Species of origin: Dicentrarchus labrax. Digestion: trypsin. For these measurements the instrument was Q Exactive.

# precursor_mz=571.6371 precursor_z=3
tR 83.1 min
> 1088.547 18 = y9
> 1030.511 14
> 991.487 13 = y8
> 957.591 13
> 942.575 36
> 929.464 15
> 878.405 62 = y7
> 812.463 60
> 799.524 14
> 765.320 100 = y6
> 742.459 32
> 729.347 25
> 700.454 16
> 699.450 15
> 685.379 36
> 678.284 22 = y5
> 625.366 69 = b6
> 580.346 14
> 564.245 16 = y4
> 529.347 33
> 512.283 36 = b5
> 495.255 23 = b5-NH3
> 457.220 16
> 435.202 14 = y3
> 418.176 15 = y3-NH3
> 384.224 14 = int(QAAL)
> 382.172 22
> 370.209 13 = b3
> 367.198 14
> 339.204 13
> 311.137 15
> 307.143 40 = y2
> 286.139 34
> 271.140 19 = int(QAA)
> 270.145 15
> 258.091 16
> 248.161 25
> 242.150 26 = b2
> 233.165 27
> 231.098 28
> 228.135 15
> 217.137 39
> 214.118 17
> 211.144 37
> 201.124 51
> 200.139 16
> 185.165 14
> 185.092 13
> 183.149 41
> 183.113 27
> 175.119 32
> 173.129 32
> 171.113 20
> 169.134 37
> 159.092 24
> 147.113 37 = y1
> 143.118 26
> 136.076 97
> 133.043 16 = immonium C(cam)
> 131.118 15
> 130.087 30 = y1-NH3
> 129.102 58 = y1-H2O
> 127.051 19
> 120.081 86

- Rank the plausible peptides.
  LQQAALPLLSNEQC(+57.02)K (99%)